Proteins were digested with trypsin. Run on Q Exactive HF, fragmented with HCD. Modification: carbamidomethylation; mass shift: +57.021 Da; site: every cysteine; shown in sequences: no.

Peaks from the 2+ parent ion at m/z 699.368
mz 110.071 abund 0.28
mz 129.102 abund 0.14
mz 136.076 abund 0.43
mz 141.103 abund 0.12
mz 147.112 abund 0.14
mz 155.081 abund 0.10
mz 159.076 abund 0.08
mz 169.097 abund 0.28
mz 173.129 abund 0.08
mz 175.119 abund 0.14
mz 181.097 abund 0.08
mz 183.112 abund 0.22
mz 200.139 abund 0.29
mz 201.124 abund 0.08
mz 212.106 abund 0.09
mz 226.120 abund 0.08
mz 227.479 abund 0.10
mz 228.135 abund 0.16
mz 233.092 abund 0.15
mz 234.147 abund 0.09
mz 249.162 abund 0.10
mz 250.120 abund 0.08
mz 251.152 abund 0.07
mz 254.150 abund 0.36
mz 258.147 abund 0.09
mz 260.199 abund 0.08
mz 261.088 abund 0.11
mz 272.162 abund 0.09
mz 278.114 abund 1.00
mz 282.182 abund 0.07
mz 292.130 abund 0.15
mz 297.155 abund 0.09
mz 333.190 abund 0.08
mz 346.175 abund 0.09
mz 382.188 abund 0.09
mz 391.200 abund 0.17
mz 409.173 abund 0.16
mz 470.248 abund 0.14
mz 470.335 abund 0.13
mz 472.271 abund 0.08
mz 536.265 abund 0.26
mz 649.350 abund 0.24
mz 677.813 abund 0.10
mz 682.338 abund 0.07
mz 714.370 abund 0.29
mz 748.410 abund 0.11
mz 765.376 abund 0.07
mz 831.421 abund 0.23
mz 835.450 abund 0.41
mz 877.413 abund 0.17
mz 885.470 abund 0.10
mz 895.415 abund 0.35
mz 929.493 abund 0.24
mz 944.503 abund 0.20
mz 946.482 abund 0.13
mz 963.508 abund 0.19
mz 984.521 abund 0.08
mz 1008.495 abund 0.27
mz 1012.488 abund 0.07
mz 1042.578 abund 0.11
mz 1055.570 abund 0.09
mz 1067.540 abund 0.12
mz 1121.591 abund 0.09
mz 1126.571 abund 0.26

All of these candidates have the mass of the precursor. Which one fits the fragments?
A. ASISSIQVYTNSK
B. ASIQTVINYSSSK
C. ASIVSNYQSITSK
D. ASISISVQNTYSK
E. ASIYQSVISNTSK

Answer: E

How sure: confident
What each peak is:
y1 +K	147.112
y2 +S	234.147
y5 +SNT	536.265
y6 +I	649.350
y8 +SV	835.450
y9 +Q	963.508
y10 +Y	1126.571
b2 +AS	159.076
b3 +I	272.162
y1-H2O	129.102
y9-NH3	946.482
b3-H2O	254.150
Y immonium	136.076